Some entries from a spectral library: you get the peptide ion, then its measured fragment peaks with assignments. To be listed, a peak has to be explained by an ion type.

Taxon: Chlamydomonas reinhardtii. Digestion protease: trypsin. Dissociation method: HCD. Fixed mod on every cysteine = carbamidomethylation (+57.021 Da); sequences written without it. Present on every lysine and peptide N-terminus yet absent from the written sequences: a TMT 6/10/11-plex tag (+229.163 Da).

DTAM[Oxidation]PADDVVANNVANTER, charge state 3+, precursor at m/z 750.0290
141.102/6 <int. PA-CO>
169.097/8 <int. PA>
175.118/19 <y(1)>
229.092/5 <int. NN>
230.170/8 <whole tag>
284.123/18 <int. PAD>
304.161/4 <y(2)>
399.150/47 <int. PADD>
405.207/4 <y(3)>
446.243/6 <b(2)>
517.281/38 <b(3)>
519.251/7 <y(4)>
590.288/23 <y(5)>
600.317/21 <b(4)-CH4SO>
664.316/100 <b(4)>
689.357/10 <y(6)>
803.398/9 <y(7)>
900.414/4 <y(8)-NH3>
917.441/20 <y(8)>
947.430/5 <b(7)>
971.452/7 <y(9)-NH3>
988.478/34 <y(9)>
998.460/19 <b(8)-CH4SO>
1062.458/25 <b(8)>
1070.520/5 <y(10)-NH3>
1087.547/26 <y(10)>
1097.529/4 <b(9)-CH4SO>
1161.528/5 <b(9)>
1416.669/5 <y(13)>
Reliability: 99%

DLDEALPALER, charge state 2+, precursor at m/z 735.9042
141.101/7 <int. PA-CO>
158.091/9 <y(1)-NH3>
169.096/24 <int. PA>
175.118/80 <y(1)>
230.169/28 <whole tag>
243.132/7 <int. LE>
282.179/16 <int. ALP>
287.133/7 <y(2)-NH3>
304.160/6 <y(2)>
345.195/51 <b(1)>
400.216/9 <y(3)-NH3>
411.221/13 <int. EALP>
430.284/8 <a(2)>
458.278/11 <b(2)>
568.305/25 <y(5)-NH3>
573.304/65 <b(3)>
585.332/30 <y(5)>
674.351/10 <a(4)>
698.415/10 <y(6)>
702.346/50 <b(4)>
726.892/7 <parent-H2O++>
745.388/13 <a(5)>
769.452/29 <y(7)>
773.383/100 <b(5)>
858.471/14 <a(6)>
880.484/7 <y(8)-H2O>
886.466/78 <b(6)>
898.493/64 <y(8)>
1013.520/18 <y(9)>
1054.554/16 <b(8)>
1126.603/45 <y(10)>
Reliability: 99%